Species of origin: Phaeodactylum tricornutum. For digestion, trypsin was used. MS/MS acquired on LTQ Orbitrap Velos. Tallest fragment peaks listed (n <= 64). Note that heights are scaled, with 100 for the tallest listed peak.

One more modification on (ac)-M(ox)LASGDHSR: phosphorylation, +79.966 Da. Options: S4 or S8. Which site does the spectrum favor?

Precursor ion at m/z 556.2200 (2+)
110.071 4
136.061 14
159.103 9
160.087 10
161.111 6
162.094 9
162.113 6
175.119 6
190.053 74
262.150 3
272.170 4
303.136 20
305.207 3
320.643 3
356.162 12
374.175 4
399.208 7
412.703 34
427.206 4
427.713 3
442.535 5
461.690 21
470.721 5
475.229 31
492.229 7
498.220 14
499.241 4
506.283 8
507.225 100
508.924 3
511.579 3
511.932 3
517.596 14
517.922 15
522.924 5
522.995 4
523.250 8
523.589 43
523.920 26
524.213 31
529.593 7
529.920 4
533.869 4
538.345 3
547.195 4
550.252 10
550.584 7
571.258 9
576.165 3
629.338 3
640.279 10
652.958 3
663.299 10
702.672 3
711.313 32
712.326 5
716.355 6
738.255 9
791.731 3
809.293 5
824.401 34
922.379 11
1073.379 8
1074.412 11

Fits S4, not S8: y(2) at 262.150, y(3) at 399.208 and y(5) at 571.258. The modification is placed on S4, which gives (ac)-M(ox)LAS(ph)GDHSR.

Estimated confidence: 0.90
Explained peaks: 175.119 = y(1) +R, 262.150 = y(2) +S, 399.208 = y(3) +H, 571.258 = y(5) +GD, 738.255 = y(6) +S(ph), 809.293 = y(7) +A, 922.379 = y(8) +L, 461.690 = y(8)^2+, 190.053 = b(1) +(ac)-M(ox), 303.136 = b(2) +L, 374.175 = b(3) +A, 640.279 = y(6)-98, 320.643 = y(6)-98^2+, 711.313 = y(7)-98, 824.401 = y(8)-98, 412.703 = y(8)-98^2+, 356.162 = b(3)-18, 507.225 = precursor-98^2+, 524.213 = precursor-64^2+, 110.071 = imm H